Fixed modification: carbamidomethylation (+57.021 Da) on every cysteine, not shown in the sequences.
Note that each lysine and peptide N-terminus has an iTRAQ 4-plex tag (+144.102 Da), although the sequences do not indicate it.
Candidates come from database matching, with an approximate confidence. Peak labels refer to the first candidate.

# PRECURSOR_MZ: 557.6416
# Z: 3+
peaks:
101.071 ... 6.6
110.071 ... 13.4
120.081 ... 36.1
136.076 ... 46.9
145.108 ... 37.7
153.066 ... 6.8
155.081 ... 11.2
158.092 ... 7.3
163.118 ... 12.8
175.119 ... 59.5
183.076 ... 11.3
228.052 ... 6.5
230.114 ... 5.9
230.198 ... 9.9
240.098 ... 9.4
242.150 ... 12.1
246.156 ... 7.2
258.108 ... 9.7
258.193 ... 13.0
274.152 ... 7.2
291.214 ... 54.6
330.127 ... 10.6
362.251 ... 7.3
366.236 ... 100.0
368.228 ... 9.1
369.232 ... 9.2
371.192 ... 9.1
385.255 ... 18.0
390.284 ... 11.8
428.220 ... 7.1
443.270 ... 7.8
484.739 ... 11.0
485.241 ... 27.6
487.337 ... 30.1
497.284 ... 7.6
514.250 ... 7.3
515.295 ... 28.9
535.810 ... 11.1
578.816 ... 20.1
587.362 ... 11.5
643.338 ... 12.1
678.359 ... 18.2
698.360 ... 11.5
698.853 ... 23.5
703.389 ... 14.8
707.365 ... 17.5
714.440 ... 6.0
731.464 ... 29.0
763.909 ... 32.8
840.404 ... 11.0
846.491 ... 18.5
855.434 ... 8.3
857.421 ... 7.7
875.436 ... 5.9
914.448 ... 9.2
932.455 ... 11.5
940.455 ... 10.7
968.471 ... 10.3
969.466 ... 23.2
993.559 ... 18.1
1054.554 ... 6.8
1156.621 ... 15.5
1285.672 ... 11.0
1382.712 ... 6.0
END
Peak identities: 175.119 y1 | 731.464 y5 | 366.236 y5++ | 846.491 y6 | 993.559 y7 | 497.284 y7++ | 1156.621 y8 | 578.816 y8++ | 1285.672 y9 | 643.338 y9++ | 707.365 y10++ | 258.193 b1 | 515.295 b3 | 678.359 b4 | 940.455 b6 | 158.092 y1-NH3 | 714.440 y5-NH3 | 698.360 y10-H2O++ | 698.853 y10-NH3++ | 230.198 a1 | 230.114 internal-QE-CO | 240.098 internal-QE-H2O | 258.108 internal-QE | 101.071 immonium Q | 120.081 immonium F | 136.076 immonium Y | 145.108 intact tag
Likeliest peptide: LQEYFDGNLKR
Estimated confidence: 99%
Monoisotopic mass: 1669.9031 Da; Mass error: -0.1 ppm; Explained intensity: 55%; Bond coverage: 7 of 10; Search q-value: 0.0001; From protein: Protein disulfide-isomerase A3 (Pdia3, P27773); Species: Mus musculus; Precursor neutral mass: 1669.903 Da; Peptide ends: one end was not made by the enzyme

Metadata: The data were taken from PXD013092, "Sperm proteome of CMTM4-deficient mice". This sample is of Mus musculus origin. The sample: material: sperm; itraq mix: Cmtm4 knockout and wild type. The enzyme used for digestion was trypsin. These spectra were measured on Q Exactive.